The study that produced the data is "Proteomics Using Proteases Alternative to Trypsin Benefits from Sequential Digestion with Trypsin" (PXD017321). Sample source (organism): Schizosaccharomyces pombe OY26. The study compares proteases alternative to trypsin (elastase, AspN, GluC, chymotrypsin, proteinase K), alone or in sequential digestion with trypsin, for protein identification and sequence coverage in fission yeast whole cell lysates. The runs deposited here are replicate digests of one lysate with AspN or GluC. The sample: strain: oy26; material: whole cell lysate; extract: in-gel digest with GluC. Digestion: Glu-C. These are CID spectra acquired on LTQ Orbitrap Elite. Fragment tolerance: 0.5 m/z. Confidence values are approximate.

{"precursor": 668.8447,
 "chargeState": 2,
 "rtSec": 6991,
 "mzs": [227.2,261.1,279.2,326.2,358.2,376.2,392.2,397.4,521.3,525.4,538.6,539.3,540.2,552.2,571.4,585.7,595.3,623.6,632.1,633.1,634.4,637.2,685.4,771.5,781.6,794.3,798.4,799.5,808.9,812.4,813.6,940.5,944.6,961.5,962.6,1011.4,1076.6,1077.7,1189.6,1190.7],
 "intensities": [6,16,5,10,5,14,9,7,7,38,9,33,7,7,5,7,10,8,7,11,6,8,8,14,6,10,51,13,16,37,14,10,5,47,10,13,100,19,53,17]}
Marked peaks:
261.1 → y2
376.2 → y3
539.3 → y4
812.4 → y6
940.5 → y7
1011.4 → y8
227.2 → b2
326.2 → b3
397.4 → b4
525.4 → b5
685.4 → b6
798.4 → b7
961.5 → b8
1076.6 → b9
1189.6 → b10
358.2 → y3-H2O
521.3 → y4-H2O
634.4 → y5-H2O
794.3 → y6-H2O
944.6 → b8-NH3
540.2 → y4 isotope
799.5 → b7 isotope
962.6 → b8 isotope
1077.7 → b9 isotope
1190.7 → b10 isotope
Putative peptide: LLVAQC[+57.0215]LYDLE
Estimated confidence: near certain
Other contenders: none
Elemental formula: C60H97N13O19S
Theoretical neutral mass: 1335.6744 Da
Precursor mass error: +0.3 ppm
Share of listed intensity explained: 80%
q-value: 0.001
Neutral mass: 1335.675 Da
Termini: one end was not made by the enzyme
Residues the ladder does not order: none